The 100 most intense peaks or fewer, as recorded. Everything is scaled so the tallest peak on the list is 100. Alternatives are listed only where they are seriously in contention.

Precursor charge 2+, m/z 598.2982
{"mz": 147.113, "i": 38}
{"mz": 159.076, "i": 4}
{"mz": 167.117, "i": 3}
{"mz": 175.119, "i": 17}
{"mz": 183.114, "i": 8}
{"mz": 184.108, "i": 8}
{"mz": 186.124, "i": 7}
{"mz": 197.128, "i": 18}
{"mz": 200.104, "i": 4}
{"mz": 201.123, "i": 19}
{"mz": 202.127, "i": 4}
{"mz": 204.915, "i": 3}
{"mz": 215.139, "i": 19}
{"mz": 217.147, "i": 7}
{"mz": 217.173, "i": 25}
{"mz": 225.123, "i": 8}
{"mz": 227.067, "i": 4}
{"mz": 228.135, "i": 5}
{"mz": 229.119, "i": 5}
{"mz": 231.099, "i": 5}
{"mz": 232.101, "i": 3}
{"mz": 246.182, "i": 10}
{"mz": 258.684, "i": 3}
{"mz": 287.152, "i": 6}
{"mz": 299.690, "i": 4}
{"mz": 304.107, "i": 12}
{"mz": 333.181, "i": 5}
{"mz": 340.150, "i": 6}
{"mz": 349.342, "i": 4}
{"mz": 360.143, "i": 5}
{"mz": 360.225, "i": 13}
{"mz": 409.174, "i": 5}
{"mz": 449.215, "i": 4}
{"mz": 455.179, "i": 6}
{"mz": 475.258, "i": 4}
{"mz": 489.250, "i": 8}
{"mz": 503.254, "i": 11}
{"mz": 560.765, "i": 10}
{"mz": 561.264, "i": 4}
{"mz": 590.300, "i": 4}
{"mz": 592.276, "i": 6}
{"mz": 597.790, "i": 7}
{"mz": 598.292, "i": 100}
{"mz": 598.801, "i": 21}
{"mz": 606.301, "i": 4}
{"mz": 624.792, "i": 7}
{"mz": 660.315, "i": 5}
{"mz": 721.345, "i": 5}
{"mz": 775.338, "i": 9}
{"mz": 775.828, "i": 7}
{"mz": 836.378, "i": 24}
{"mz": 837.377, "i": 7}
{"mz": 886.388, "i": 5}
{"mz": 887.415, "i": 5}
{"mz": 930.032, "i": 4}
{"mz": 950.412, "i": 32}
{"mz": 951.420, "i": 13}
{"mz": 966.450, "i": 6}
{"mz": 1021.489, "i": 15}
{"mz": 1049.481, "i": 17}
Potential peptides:
  FRQASMDNVK: almost certain
Elemental formula: C50H82N16O16S
Theoretical neutral mass: 1194.5815 Da
Mass error: +0.3 ppm
Intensity explained: 30%
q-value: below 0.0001
Protein match: Collagen alpha-3(VI) chain (COL6A3, E1BB91)
Residues: 1936-1945
Precursor neutral mass: 1194.582 Da
Residues the ladder does not order: F1-S5
Labelled peaks: 147.113 -> y1, 246.182 -> y2, 287.152 -> b2-NH3, 360.225 -> y3, 475.258 -> y4, 590.300 -> b5, 606.301 -> y5, 721.345 -> b6, 836.378 -> b7, 837.377 -> b7 M+1, 950.412 -> b8, 951.420 -> b8 M+1, 1021.489 -> a9, 1049.481 -> b9

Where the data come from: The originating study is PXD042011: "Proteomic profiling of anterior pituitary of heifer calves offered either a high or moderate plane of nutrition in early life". Organism: Bos taurus. The enzyme used for digestion was trypsin. Tandem mass spectra were obtained on Q Exactive HF by means of HCD fragmentation.